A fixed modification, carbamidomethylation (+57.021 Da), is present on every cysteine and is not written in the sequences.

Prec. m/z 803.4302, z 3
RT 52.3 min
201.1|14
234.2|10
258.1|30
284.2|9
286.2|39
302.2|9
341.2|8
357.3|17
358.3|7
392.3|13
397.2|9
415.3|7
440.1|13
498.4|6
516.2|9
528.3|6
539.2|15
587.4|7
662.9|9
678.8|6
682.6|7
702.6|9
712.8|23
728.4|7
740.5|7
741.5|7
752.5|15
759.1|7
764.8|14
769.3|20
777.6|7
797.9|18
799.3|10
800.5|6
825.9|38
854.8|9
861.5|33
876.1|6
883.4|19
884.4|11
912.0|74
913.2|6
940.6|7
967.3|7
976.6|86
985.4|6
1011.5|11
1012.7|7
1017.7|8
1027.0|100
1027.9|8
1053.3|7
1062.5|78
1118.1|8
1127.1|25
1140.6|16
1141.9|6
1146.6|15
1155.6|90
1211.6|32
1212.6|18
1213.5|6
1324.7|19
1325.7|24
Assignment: VGEATETALIVLAEKMNVFGTSK (high, 99%)
Theoretical neutral mass: 2407.2669 Da; Mass error: +0.8 ppm; Share of listed intensity explained: 56%; Bond coverage: 16 of 22; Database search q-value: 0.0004; Source protein: Calcium-transporting ATPase (sca-1, G5EEK8); Species: Caenorhabditis elegans; Observed mass: 2407.269 Da; Residues whose order the peaks leave open: V1-E3, T5-E6, N17-V18, G20-T21, S22-K23
Annotated peaks: {"1027.0": "y19²⁺", "1062.5": "y20²⁺", "912.0": "y17²⁺", "286.2": "b3", "825.9": "y15²⁺", "861.5": "y16²⁺", "1211.6": "y11", "712.8": "y13²⁺", "769.3": "y14²⁺", "1324.7": "y12", "883.4": "y8", "1212.6": "y11 13C", "357.3": "b4", "1140.6": "y10", "539.2": "y5", "752.5": "y7", "1146.6": "y22-NH3²⁺ or y22-H2O²⁺", "392.3": "y4", "1011.5": "y9", "884.4": "y8 13C", "234.2": "y2", "662.9": "y12²⁺", "1017.7": "y19-H2O²⁺", "587.4": "b6", "1053.3": "y20-H2O²⁺", "1012.7": "y9 13C", "985.4": "b10"}

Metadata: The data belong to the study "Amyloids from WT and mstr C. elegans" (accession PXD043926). The material is from Caenorhabditis elegans. Experimental condition: strain: N2; genotype: wild type; material: whole worms; time: young adult; extract: amyloid enrichment (water-recovered, NaCl-precipitated insoluble fraction). Enzymatic digestion was performed using trypsin. Mass spectrometer: Orbitrap Fusion Lumos. Fragmentation method: HCD. MS2 resolution: low (0.5 m/z tolerance).